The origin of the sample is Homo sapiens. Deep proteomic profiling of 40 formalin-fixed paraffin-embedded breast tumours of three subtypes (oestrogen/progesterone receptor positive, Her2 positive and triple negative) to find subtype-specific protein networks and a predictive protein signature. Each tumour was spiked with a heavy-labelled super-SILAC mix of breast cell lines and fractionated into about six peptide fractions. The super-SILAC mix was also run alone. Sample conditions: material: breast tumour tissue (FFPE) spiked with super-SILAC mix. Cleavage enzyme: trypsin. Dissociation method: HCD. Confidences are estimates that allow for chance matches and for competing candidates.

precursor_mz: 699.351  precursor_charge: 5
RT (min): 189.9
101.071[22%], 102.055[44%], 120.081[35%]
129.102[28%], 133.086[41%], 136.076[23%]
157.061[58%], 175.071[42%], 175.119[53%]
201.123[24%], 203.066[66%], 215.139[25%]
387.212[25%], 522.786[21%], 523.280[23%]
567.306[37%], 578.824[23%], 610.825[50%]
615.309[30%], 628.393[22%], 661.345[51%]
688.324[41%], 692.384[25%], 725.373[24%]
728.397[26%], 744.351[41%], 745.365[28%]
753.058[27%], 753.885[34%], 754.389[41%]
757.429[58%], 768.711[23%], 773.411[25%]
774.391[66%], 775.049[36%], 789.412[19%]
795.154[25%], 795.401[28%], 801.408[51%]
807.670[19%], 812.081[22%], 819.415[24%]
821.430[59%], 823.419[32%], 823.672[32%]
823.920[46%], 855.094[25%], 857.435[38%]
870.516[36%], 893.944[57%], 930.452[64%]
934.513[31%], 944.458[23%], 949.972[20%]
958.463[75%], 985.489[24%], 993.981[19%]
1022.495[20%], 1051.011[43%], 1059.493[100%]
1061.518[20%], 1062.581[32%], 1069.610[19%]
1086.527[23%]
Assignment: SDLSRELEEISERLEEAGGATSAQIEM[Oxidation]NKKR
Confidence: firm
Mods: oxidation on M27; Monoisotopic mass: 3491.7162 Da; Share of listed intensity explained: 65%; Measured neutral mass: 3491.719 Da
Annotated peaks: imm Q 101.071, imm E 102.055, a2+ 175.071, y1+ 175.119, internal LS 201.123, b2+ 203.066, y8-H2O++ 522.786, y8-NH3++ 523.280, y9++ 567.306, y10-CH4SO++ 578.824, y10++ 610.825, y11++ 661.345, b6+ 688.324, y5+ 692.384, y13++ 725.373, y14++ 753.885, y14++ M+1 754.389, y6-CH4SO+ 757.429, a7+ 773.411, y21+++ 774.391, y15++ 789.412, b7+ 801.408, y22+++ 812.081, y6+ 821.430, y23+++ 855.094, y7-CH4SO+ 870.516, b15++ 893.944, b8+ 930.452, y7+ 934.513, b16++ 958.463, b17++ 993.981, b18++ 1022.495, b19++ 1051.011, b9+ 1059.493, y8+ 1062.581, y9-CH4SO+ 1069.610, b20++ 1086.527